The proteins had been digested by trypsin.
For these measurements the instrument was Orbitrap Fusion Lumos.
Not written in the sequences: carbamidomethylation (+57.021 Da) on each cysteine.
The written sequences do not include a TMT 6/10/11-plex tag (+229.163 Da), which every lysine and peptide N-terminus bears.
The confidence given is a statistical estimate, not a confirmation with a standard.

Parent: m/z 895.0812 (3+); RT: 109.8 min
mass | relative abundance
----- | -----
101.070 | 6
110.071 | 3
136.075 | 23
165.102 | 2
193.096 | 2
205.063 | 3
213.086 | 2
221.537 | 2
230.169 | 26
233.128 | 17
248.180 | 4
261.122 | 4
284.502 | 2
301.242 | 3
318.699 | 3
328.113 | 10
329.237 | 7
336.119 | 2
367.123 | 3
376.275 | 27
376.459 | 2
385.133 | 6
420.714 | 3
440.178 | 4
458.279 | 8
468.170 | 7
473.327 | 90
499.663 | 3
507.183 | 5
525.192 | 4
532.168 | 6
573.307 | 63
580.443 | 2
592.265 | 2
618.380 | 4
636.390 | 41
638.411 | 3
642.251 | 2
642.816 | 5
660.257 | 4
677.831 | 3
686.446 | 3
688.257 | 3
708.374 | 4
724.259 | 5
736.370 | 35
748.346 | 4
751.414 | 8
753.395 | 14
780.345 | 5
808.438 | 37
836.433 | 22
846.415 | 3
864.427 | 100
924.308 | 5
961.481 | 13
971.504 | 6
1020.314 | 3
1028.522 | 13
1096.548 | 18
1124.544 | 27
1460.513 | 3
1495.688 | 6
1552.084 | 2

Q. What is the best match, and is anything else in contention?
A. VEDYQPYPDDGM[Oxidation]GYGDYPK (99%)

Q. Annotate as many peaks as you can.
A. b5 = 864.427, y2 = 473.327, b3 = 573.307, y3 = 636.390, y5 = 808.438, b4 = 736.370, y1 = 376.275, b7 = 1124.544, intact tag = 230.169, imm(Y) = 136.075, a5 = 836.433, a7 = 1096.548, int PY-CO = 233.128, b6 = 961.481, y7 = 1028.522, int PDD = 328.113, y4 = 751.414, b2 = 458.279, b1 = 329.237, int PDDG = 385.133, int PDDGM[Oxidation] = 532.168, imm(Q) = 101.070, y6 = 971.504, y12-CH4SO = 1495.688, y12 2+ = 780.345, y3-H2O = 618.380, int PY = 261.122, a4 = 708.374, y12-CH4SO 2+ = 748.346, int GM[Oxidation] = 205.063, y3 2+ = 318.699, a1 = 301.242, b5-H2O = 846.415, int YGD = 336.119, int PD = 213.086

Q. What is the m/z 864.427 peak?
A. m/z 864.427 is due to b5, that is, the first 5 residues (VEDYQ), charge 1+.

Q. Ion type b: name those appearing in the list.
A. b1, b2, b3, b4, b5, b6 and b7.

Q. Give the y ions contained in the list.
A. y1, y2, y3, y4, y5, y6, y7 and y12.

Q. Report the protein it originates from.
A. Complex I-ASHI (NMRK1, A0ABI7YWV1), residues 104 to 122.